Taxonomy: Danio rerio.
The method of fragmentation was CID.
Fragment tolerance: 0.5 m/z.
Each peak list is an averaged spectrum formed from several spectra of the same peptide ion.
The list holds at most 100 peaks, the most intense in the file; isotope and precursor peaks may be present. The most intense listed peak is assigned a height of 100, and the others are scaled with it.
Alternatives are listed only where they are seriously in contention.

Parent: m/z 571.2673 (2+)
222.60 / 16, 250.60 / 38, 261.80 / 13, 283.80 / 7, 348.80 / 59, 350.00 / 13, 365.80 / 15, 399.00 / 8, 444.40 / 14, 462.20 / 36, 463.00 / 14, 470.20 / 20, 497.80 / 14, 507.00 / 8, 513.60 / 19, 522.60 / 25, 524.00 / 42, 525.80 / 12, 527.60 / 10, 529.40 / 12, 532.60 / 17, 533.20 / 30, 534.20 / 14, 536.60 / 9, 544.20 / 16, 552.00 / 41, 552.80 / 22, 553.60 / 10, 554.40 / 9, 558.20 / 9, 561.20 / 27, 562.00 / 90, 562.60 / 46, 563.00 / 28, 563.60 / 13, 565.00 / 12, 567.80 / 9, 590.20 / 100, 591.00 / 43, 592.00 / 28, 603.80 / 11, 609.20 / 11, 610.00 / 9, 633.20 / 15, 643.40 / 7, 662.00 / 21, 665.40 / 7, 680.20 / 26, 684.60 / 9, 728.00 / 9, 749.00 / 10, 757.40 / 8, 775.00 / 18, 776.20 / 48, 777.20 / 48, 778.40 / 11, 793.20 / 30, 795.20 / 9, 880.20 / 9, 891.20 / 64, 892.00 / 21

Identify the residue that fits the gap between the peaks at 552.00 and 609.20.
The residue matching the gap of 57.20 is glycine (G), residue mass 57.02.

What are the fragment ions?
| m/z | ion |
|---|---|
| 348.80 | y3 |
| 365.80 | b3 |
| 462.20 | y4 |
| 533.20 | y5 |
| 552.00 | b4 |
| 562.00 | precursor-18^2 |
| 590.20 | y6 |
| 609.20 | b5 |
| 680.20 | b6 |
| 776.20 | y7 |
| 793.20 | b7 |
| 880.20 | b8 |
| 891.20 | y8 |

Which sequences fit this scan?
YSDWGALSSR
Posterior probability: 99%